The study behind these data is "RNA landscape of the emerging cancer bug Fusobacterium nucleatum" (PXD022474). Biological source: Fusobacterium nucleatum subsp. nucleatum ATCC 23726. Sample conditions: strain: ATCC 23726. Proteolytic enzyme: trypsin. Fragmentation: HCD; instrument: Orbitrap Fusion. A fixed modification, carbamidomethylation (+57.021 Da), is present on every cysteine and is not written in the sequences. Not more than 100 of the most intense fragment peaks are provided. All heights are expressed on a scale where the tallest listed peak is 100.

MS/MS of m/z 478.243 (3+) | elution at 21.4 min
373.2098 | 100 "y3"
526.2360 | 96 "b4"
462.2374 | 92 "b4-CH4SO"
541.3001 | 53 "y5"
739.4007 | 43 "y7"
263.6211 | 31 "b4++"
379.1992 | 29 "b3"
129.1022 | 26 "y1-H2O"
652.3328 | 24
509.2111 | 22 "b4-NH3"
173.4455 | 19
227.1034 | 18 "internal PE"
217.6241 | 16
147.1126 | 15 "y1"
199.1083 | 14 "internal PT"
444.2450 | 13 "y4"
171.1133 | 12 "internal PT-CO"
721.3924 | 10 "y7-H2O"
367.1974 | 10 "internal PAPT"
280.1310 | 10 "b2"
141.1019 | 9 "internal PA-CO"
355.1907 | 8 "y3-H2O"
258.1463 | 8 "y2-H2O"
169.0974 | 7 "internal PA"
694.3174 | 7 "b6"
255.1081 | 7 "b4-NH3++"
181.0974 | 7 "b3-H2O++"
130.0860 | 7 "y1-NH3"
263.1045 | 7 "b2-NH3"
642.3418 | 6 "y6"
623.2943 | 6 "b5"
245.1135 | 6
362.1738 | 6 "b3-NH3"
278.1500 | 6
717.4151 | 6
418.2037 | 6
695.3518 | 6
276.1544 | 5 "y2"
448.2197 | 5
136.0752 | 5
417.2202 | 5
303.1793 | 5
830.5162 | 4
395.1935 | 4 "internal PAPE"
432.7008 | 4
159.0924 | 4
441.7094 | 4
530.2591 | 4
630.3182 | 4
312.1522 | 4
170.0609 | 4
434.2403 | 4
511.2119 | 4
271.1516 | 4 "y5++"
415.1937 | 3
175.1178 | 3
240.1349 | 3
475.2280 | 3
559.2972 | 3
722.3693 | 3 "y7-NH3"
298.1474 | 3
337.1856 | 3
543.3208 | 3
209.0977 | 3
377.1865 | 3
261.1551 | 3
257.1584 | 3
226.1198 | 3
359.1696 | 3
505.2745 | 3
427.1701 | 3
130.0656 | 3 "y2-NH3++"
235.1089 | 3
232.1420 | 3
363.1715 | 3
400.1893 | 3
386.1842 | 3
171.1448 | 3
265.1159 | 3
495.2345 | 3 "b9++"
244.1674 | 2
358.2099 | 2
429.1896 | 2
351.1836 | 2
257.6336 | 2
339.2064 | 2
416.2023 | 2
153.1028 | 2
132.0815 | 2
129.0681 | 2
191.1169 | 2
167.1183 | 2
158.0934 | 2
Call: KEVM[+15.9949]PAPTPAPEK, carrying a sodium ion in place of a proton (+21.982 Da) at an undetermined site [0.90]
Taxon: Fusobacterium nucleatum